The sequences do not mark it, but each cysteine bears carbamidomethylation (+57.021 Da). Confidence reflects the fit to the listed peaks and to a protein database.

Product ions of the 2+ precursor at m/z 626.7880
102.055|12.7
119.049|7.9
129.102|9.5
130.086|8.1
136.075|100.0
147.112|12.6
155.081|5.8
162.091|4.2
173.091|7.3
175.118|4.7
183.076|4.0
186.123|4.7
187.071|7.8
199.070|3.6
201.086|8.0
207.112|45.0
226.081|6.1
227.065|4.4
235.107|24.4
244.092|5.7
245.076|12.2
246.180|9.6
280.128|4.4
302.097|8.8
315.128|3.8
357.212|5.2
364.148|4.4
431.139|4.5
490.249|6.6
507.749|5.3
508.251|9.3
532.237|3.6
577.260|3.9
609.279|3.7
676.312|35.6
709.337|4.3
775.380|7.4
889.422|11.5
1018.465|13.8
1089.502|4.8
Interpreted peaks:
* 136.08 = imm Y
* 207.11 = a2
* 676.31 = y6
* 235.11 = b2
* 1018.47 = y9
* 102.06 = imm E
* 147.11 = y1
* 245.08 = int ED
* 889.42 = y8
* 246.18 = y2
* 129.10 = y1-18
* 302.10 = int GED
* 130.09 = y1-17
* 201.09 = int AE
* 187.07 = int GE
* 775.38 = y7
* 173.09 = int AE-28
* 490.25 = y4
* 226.08 = int EN-18
* 244.09 = int EN
* 357.21 = y3-18
* 1089.50 = y10
* 431.14 = int GEDE
* 227.07 = int ED-18
* 364.15 = b3
* 183.08 = int AE-18
* 577.26 = b5
* 315.13 = int AEN
Ranked matches:
  YAENVGEDEVK (99%)
PTMs: none
Chemical formula: C53H81N13O22
Calculated mass: 1251.5619 Da
Precursor error: -0.4 ppm
Intensity explained: 86%
Bond coverage: 8 of 10
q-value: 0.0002
Protein: Glutamate dehydrogenase (bma-gdh-1.2, A0A0K0JY49)
Location: 123-133
Precursor neutral mass: 1251.561 Da
Order taken from the database: G6-E7, D8-E9

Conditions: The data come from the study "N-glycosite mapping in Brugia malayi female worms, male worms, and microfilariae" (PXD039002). Sampled organism(s): Brugia malayi. Experimental condition: material: microfilariae; time: microfilariae; treatment: PNGase F deglycosylation in 18O water; extract: total tryptic peptides (no enrichment). The proteins had been digested by trypsin. MS/MS on Q Exactive, fragmentation by HCD.